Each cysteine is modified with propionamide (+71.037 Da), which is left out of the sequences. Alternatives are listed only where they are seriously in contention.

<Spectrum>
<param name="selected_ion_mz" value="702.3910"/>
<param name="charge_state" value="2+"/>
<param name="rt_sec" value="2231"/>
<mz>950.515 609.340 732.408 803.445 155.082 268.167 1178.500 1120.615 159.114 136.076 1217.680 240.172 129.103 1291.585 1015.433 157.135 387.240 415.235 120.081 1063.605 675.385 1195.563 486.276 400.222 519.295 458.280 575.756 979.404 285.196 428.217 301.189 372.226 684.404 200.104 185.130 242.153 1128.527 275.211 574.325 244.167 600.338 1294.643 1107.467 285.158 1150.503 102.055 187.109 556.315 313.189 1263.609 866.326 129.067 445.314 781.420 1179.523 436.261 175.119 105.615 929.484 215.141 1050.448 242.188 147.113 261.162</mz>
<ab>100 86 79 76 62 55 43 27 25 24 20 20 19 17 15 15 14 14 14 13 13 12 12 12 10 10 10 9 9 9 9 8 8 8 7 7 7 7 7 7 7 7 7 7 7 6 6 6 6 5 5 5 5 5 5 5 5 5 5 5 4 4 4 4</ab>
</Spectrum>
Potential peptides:
#1 SVPGIFAGGVFAGPK - 0.99
Mods: none
Molecular formula: C67H102N16O17
Calculated monoisotopic mass: 1402.7609 Da
Explained intensity: 65%
Bonds covered: 12 of 14
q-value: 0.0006
Protein: NADPH-dependent glutamate synthase beta chain (SAMN02745219_00786, A0A1M6CWT1)
Cleavage: one end was not made by the enzyme
Residues whose order the peaks leave open: S1-V2, G9-V10
Peak identities: imm(F) at 120.08; int. AG at 129.07; y1-18 at 129.10; y1 at 147.11; int. PG at 155.08; a2 at 159.11; b2 at 187.11; y2 at 244.17; int. IF at 261.16; int. PGI at 268.17; int. AGGV at 285.16; y3 at 301.19; y4 at 372.23; int. PGIF at 415.24; b5-18 at 436.26; int. PGIFA at 486.28; y5 at 519.30; y13(2+) at 609.34; y7 at 675.39; y8 at 732.41; y9 at 803.45; y10 at 950.52; y11 at 1063.61; y12 at 1120.62; y13 at 1217.68

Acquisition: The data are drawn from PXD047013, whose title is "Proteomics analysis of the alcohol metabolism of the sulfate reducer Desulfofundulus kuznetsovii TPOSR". The sample analysed here came from Desulfofundulus sp. TPOSR. Sample conditions: strain: TPOSR (DSM 110707); genome: GCF_011393055.1; material: cells; treatment: lactate (20 mM) as electron donor; time: mid-exponential phase. The enzyme used for digestion was trypsin. MS/MS on Orbitrap Exploris 480, fragmentation by HCD.